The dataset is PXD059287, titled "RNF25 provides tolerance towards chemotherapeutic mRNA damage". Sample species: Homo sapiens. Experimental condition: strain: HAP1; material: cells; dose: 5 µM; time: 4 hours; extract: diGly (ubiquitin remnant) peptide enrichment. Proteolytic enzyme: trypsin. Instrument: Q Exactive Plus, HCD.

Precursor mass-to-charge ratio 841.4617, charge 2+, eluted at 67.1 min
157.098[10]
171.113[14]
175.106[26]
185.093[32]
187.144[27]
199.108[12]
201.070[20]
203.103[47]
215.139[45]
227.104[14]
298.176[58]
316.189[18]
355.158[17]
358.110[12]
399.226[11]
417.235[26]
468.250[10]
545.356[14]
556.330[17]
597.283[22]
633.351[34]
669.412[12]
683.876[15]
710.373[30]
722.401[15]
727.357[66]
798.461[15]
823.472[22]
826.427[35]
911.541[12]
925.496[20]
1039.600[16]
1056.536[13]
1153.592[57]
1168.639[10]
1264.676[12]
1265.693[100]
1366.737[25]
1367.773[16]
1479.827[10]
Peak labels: y4 556.330, y5 669.412, y6 798.461, y7 911.541, y8 1039.600, y9 1168.639, y10 1265.693, y10++ 633.351, y11 1366.737, y11++ 683.876, y12 1479.827, b2 203.103, b3 316.189, b4 417.235, b2-H2O 185.093, b3-H2O 298.176, b4-H2O 399.226, a2 175.106, int(TP-CO) 171.113, int(TI-CO) 187.144, int(TP) 199.108, int(TI) 215.139, int(PE) 227.104, int(PEQL) 468.250, int(PEQLEI) 710.373
Best candidate: TTITPEQLEILYEK[Label:2H(4)]
How sure: 0.99
Close rivals: none
Calculated monoisotopic mass: 1680.9124 Da
Error: -2.1 ppm
Bond coverage: 9 of 13
Species: Homo sapiens
Precursor neutral mass: 1680.909 Da